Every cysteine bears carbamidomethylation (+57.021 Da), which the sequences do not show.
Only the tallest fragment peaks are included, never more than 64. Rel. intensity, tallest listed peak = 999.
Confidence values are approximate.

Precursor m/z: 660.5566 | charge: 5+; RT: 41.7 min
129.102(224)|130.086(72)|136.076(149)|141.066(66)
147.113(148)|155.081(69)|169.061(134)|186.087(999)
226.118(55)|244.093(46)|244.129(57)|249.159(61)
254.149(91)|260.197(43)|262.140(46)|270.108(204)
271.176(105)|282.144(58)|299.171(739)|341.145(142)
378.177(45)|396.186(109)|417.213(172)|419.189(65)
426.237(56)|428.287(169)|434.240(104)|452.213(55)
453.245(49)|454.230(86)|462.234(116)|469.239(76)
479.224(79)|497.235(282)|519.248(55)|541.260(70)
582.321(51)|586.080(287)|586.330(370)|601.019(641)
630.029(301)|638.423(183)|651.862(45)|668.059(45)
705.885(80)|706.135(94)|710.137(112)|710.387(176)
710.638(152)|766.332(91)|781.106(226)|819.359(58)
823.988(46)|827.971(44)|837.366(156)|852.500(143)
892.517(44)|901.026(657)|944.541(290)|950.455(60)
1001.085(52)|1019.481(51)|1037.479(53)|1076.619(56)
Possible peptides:
- ANLYPPSNTPGDALSPGGGLRPNGQTKPLPALK | 0.90
Modified residues: none
Theoretical neutral mass: 3297.7470 Da
Share of listed intensity explained: 69%
Backbone bonds with an ion: 13 of 32
Protein: Egl nine homolog 1 (EGLN1, Q9GZT9)
Protein positions: 160-192
Organism: Homo sapiens
Explained peaks: 147.11 is y1 | 260.20 is y2 | 428.29 is y4 | 638.42 is y6 | 823.99 is y16(2+) | 852.50 is y17(2+) | 901.03 is y18(2+) | 601.02 is y18(3+) | 944.54 is y19(2+) | 630.03 is y19(3+) | 1001.09 is y20(2+) | 781.11 is y24(3+) | 186.09 is b2 | 299.17 is b3 | 462.23 is b4 | 129.10 is y1-H2O | 130.09 is y1-NH3 | 892.52 is y18-NH3(2+) | 169.06 is b2-NH3 | 282.14 is b3-NH3 | 271.18 is a3 | 434.24 is a4 | 155.08 is int(PG) | 244.09 is int(GDA) | 270.11 is int(PGD) | 341.15 is int(PGDA) | 396.19 is int(PPSN) | 454.23 is int(PGDAL) | 497.24 is int(PPSNT) | 541.26 is int(PGDALS) | 136.08 is Y immonium

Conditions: Sample from Homo sapiens. The study screens for substrates of the prolyl hydroxylase PHD3 and the asparaginyl hydroxylase FIH in HEK293T cells, using DMOG to trap enzyme-substrate complexes. V5-tagged hydroxylases or an empty vector were overexpressed, with or without DMOG, then immunoprecipitated and analysed by label-free quantitative interaction proteomics. Digestion enzyme: trypsin. Fragmentation type: HCD.